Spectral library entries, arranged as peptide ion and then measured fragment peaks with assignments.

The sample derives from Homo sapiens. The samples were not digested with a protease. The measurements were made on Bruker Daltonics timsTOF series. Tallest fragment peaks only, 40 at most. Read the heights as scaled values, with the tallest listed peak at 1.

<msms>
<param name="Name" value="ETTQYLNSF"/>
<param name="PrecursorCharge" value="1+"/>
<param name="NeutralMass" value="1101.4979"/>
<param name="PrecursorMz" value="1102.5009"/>
<mz_values>331.156 349.158 391.192 393.172 424.179 442.188 460.197 478.218 480.239 494.217 506.253 560.230 578.243 587.222 589.228 595.267 605.251 607.286 623.262 625.299 626.277 643.305 691.298 700.327 701.309 708.351 718.336 736.346 753.351 771.360 832.380 850.387 855.386 872.406 902.389 919.399 937.423 1067.464 1084.491 1085.476</mz_values>
<intensity_values>0.128 0.153 0.142 0.139 0.196 0.519 0.354 0.236 0.118 0.148 0.117 0.117 0.303 0.164 0.175 0.397 0.897 0.193 1.000 0.188 0.112 0.377 0.243 0.143 0.273 0.260 0.551 0.803 0.149 0.407 0.154 0.307 0.164 0.122 0.142 0.270 0.444 0.166 0.122 0.373</intensity_values>
<annotation>"internal TTQ" "" "internal YLN" "internal TQY" "" "b4-H2O" "b4" "internal YLNS" "y4" "internal TTQY" "internal TQYL" "" "" "" "" "a5" "b5-H2O" "" "b5" "y5-H2O" "y5-NH3" "y5" "" "" "" "a6" "b6-H2O" "b6" "y6-H2O" "y6" "b7-H2O" "b7" "y7-NH3" "y7" "" "b8-H2O" "b8" "" "precursor-H2O" "precursor-NH3"</annotation>
</msms>
Posterior probability: 99%

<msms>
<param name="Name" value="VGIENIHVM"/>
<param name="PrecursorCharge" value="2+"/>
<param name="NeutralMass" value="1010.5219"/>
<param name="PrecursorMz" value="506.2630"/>
<mz_values>357.169 365.187 386.178 449.227 479.243 494.230 499.280 509.261 527.281 557.376 565.309 579.313 581.314 593.299 596.292 607.309 613.306 636.352 650.320 654.420 663.882 664.339 666.341 710.448 717.367 724.342 735.412 742.348 745.372 763.404 769.486 855.435 895.432 897.458 912.458 1010.515 1013.096 1195.692 1227.648 1237.630</mz_values>
<intensity_values>0.050 0.055 0.258 0.060 0.051 0.248 0.129 0.061 0.061 0.054 0.055 0.081 0.070 0.302 0.058 0.157 0.244 0.143 0.086 0.189 0.059 0.217 0.056 0.056 0.057 0.144 0.138 0.641 0.053 0.550 0.079 0.132 0.070 0.120 1.000 0.061 0.295 0.062 0.164 0.138</intensity_values>
<annotation>"internal IEN" "internal NIH" "y3" "" "" "internal ENIH" "" "" "" "" "" "" "" "" "y5-NH3" "" "y5" "" "" "" "" "" "" "" "" "y6-H2O" "a7" "y6" "" "b7" "" "y7" "y8-NH3" "" "y8" "" "" "" "" ""</annotation>
</msms>
Posterior probability: 99%

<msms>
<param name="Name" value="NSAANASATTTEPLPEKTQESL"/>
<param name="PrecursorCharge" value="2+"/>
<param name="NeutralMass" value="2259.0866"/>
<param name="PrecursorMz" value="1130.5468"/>
<mz_values>458.196 529.232 616.263 687.317 705.375 931.468 1012.975 1056.485 1065.000 1065.501 1085.456 1101.473 1119.481 1123.049 1141.605 1270.628 1329.630 1987.976 2041.955 2146.022 2242.082 2260.089</mz_values>
<intensity_values>0.010 0.020 0.020 0.016 0.011 0.058 0.013 0.010 0.014 0.034 0.011 0.012 0.028 0.012 0.062 0.012 0.026 0.016 0.071 0.015 0.116 1.000</intensity_values>
<annotation>"b5" "b6" "b7" "" "y6" "y8" "b20-NH3(2+)" "b21-NH3(2+)" "b21(2+)" "b21(2+) 13C" "" "b12-H2O" "b12" "" "y10" "y11" "b14" "y19" "b20" "y21" "" "precursor"</annotation>
</msms>
Posterior probability: 99%